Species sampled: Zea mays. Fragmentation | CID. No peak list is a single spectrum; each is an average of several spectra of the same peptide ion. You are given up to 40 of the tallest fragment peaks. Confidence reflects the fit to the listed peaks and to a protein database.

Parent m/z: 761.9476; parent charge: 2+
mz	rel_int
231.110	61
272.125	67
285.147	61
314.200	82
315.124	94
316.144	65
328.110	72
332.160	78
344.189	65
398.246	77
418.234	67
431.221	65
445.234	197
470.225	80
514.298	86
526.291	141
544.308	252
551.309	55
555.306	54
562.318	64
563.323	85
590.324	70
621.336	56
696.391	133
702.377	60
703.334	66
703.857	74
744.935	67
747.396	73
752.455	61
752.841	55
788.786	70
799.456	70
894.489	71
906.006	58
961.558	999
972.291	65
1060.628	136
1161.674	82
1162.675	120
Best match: LTFTVPSLVFSALK
ID confidence: 0.60
Labelled peaks:
314.20,y(3)-NH3+
344.19,b(3)-H2O+
445.23,b(4)-H2O+
544.31,b(5)-H2O+
562.32,b(5)+
696.39,y(13)-H2O++
961.56,y(9)+
1060.63,y(10)+
1161.67,y(11)+